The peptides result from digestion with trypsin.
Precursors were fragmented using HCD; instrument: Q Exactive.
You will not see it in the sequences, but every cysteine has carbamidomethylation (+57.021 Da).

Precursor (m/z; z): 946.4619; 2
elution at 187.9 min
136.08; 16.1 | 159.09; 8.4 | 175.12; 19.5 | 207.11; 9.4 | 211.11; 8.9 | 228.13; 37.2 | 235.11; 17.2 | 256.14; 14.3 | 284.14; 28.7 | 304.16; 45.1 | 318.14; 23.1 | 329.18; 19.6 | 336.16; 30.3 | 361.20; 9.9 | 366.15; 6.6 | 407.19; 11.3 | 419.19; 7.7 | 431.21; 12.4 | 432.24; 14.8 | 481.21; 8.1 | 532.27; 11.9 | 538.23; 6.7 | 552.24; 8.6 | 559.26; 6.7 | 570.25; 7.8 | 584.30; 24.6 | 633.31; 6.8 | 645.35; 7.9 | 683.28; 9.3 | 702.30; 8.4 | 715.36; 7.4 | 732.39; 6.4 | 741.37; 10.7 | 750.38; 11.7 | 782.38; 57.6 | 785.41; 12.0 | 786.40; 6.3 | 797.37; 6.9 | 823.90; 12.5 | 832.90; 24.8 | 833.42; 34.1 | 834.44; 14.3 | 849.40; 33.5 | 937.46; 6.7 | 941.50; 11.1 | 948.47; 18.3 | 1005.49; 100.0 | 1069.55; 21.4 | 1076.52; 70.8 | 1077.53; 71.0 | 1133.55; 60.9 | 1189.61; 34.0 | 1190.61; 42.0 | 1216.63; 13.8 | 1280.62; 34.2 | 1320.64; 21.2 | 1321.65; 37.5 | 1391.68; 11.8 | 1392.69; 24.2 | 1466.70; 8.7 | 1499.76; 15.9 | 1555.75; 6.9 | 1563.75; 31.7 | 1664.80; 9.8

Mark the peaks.
175.12 -> y1; 361.20 -> y2; 432.24 -> y3; 645.35 -> y5; 849.40 -> y7; 948.47 -> y8; 1005.49 -> y9; 1076.52 -> y10; 1133.55 -> y11; 1280.62 -> y12; 1466.70 -> y13; 1563.75 -> y14; 782.38 -> y14²⁺; 1664.80 -> y15; 832.90 -> y15²⁺; 228.13 -> b2; 329.18 -> b3; 785.41 -> y7-CH4SO; 941.50 -> y9-CH4SO; 1069.55 -> y11-CH4SO; 1216.63 -> y12-CH4SO; 1499.76 -> y14-CH4SO; 750.38 -> y14-CH4SO²⁺; 823.90 -> y15-H2O²⁺; 211.11 -> b2-NH3; 741.37 -> b6-H2O; 937.46 -> parent-H2O²⁺; 256.14 -> internal PW-CO; 284.14 -> internal PW; 431.21 -> internal PWF; 559.26 -> internal PWFGA; 159.09 -> immonium W; 1077.53 -> y10 M+1

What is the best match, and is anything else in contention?
VQTPWFGAGVGM(ox)NVAWR
Match confidence: fairly high, 90%
Probable second peptide in the scan: YATYAMLAGDTSILDER [z=2] - 235.11 -> b2; 304.16 -> y2; 336.16 -> b3; 419.19 -> y3; 570.25 -> b5; 732.39 -> y6; 1189.61 -> y11; 1320.64 -> y12; 1391.68 -> y13